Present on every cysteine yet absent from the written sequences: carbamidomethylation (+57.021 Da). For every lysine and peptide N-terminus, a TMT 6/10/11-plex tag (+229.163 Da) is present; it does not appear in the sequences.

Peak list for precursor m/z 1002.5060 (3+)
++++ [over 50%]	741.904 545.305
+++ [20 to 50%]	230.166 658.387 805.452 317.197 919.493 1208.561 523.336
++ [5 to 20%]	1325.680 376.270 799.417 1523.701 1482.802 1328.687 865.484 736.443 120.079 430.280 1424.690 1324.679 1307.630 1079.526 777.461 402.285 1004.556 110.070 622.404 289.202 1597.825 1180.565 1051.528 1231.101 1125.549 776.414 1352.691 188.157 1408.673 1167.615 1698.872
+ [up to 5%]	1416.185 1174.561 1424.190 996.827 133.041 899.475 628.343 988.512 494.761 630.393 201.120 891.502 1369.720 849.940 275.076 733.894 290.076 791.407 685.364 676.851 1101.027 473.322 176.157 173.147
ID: SLDLFNCEVTN(deam)LNAYRENVFK, probability 0.99
PTMs: deamidation on N11; Intensity explained: 85%; Bond coverage: 18 of 20; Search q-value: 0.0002; Protein match: Acidic leucine-rich nuclear phosphoprotein 32 family member A (Anp32a, O35381); Measured neutral mass: 3004.496 Da; Stretches of unproven order: A14-R16
Marked peaks: 120.079 -> immonium F, 133.041 -> immonium C(cam), 201.120 -> int. VT, 230.166 -> intact tag, 275.076 -> int. NC, 289.202 -> a1, 290.076 -> int. CE, 317.197 -> b1, 376.270 -> y1, 402.285 -> a2, 430.280 -> b2, 523.336 -> y2, 545.305 -> b3, 622.404 -> y3, 628.343 -> y8^2, 630.393 -> a4, 658.387 -> b4, 676.851 -> y9-17^2, 685.364 -> y9^2, 736.443 -> y4, 741.904 -> y10^2, 777.461 -> a5, 799.417 -> y11^2, 805.452 -> b5, 849.940 -> y12^2, 865.484 -> y5, 891.502 -> a6, 899.475 -> y13^2, 919.493 -> b6, 996.827 -> parent-17^3, 1004.556 -> y6-17, 1051.528 -> a7, 1079.526 -> b7, 1101.027 -> y16^2, 1167.615 -> y7-17, 1174.561 -> y17^2, 1180.565 -> a8, 1208.561 -> b8, 1231.101 -> y18^2, 1307.630 -> b9, 1352.691 -> y9-17, 1369.720 -> y9, 1408.673 -> b10, 1482.802 -> y10, 1523.701 -> b11, 1597.825 -> y11, 1698.872 -> y12

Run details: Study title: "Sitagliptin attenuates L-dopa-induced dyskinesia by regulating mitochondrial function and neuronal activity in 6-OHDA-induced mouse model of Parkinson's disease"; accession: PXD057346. The sample is from Mus musculus. Sample conditions: run type: fraction series; material: striatum; mixed conditions: vehicle + L-dopa and sitagliptin + L-dopa; fraction: fraction 09. Protein digestion was performed with trypsin. Mass spectrometer Orbitrap Exploris 240, fragmentation HCD.